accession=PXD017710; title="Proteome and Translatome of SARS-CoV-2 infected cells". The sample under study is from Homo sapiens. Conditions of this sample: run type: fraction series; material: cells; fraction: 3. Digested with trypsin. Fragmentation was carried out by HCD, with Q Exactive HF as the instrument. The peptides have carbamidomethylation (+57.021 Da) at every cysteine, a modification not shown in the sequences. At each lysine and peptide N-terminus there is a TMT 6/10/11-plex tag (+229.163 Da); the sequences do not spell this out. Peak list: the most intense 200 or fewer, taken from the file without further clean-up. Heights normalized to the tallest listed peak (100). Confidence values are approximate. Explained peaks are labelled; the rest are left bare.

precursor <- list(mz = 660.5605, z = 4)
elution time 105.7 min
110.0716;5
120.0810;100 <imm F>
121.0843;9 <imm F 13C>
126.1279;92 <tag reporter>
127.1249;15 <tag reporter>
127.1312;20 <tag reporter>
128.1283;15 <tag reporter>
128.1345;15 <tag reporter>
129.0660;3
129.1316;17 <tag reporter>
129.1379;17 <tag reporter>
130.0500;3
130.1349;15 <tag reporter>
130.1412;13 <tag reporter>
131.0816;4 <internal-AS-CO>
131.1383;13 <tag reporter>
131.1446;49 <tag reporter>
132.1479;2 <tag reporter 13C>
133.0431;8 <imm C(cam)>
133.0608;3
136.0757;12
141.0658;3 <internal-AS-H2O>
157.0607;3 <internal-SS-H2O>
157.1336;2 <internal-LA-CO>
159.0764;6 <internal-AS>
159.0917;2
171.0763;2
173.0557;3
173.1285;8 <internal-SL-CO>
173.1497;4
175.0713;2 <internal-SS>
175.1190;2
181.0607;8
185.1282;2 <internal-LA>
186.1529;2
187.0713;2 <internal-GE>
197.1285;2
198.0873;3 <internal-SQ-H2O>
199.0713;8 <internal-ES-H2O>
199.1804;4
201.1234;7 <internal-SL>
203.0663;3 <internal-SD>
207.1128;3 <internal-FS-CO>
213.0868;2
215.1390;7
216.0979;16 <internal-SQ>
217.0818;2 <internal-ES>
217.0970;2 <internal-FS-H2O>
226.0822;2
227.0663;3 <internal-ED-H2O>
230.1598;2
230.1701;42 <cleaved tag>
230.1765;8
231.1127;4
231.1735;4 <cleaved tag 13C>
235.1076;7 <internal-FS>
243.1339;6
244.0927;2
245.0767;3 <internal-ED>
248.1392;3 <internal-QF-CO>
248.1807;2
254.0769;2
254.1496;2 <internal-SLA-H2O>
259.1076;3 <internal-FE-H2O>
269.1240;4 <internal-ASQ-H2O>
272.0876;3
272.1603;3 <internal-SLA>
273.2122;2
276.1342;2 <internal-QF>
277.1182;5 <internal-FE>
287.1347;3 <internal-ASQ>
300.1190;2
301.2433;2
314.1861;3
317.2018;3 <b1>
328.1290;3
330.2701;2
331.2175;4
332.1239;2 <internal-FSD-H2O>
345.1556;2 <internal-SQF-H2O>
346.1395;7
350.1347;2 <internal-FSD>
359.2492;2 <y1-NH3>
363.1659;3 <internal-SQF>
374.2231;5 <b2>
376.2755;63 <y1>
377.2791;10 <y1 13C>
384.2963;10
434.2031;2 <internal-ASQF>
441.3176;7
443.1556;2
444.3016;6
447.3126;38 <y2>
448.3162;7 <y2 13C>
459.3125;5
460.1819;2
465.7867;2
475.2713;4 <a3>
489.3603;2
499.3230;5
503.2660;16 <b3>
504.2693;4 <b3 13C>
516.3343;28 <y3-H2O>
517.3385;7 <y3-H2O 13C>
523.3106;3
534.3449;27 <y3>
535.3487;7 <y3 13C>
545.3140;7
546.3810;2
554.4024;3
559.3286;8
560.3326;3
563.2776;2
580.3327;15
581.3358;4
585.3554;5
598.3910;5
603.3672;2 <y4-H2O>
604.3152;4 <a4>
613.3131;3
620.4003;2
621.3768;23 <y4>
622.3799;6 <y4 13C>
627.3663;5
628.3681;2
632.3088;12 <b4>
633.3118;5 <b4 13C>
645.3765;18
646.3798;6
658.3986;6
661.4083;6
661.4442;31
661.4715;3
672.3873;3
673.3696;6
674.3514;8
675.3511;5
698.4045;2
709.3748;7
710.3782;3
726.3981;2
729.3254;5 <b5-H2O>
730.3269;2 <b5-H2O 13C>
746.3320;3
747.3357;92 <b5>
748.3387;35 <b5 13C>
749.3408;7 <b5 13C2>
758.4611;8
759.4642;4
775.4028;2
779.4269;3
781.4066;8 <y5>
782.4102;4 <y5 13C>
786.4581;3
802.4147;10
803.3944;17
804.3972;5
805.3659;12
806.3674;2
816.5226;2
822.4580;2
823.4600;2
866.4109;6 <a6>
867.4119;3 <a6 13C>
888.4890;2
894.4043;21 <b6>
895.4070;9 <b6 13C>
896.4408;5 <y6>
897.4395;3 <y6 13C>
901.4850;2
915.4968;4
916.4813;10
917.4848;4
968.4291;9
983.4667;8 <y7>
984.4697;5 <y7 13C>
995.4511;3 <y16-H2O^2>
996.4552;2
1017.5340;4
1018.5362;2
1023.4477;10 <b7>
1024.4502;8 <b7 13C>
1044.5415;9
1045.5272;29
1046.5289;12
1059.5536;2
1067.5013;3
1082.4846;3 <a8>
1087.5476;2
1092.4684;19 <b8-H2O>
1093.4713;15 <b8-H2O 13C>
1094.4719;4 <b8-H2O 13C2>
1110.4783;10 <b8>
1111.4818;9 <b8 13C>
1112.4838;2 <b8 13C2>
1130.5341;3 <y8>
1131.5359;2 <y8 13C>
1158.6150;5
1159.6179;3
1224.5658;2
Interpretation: SGEEDFESLASQFSDCSSAK (confidence 0.99)
Chemical formula: C105[13C]8H173N25[15N]2O43S | Theoretical neutral mass: 2638.2110 Da | Bond coverage: 16 of 19 | Organism: Homo sapiens | Observed mass: 2638.213 Da | Order not fixed by the main ion series: L9-Q12